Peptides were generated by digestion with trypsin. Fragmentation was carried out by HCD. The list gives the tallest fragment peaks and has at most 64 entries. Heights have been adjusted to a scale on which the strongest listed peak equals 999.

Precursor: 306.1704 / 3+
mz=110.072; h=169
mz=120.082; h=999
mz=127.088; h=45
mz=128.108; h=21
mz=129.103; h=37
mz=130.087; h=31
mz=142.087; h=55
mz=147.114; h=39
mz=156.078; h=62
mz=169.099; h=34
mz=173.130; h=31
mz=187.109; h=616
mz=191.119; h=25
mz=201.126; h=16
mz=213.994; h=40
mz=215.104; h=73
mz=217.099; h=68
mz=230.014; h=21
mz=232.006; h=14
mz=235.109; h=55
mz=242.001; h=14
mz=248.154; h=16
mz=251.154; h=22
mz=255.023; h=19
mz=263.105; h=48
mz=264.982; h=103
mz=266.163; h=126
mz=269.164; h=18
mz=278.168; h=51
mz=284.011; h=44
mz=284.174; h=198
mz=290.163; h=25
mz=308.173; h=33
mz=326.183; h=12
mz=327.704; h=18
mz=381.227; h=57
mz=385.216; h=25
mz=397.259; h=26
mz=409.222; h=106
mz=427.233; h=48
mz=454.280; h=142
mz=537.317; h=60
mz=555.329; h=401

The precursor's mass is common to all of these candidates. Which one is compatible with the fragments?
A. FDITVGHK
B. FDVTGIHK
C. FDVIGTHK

B
How many b and y ions match? 5 for A, 9 for B and 7 for C.

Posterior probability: 0.99
What each peak is: H immonium 110.072, F immonium 120.082, y1-H2O 129.103, y1-NH3 130.087, y1 147.114, internal VT-CO 173.130, internal DV-CO 187.109, internal VT 201.126, internal DV 215.104, a2 235.109, internal IH 251.154, b2 263.105, y2-H2O 266.163, y5-H2O++ 269.164, y5++ 278.168, y2 284.174, internal GIH 308.173, y6++ 327.704, y7++ 385.216, y3 397.259, internal TGIH 409.222, y4 454.280, y5-H2O 537.317, y5 555.329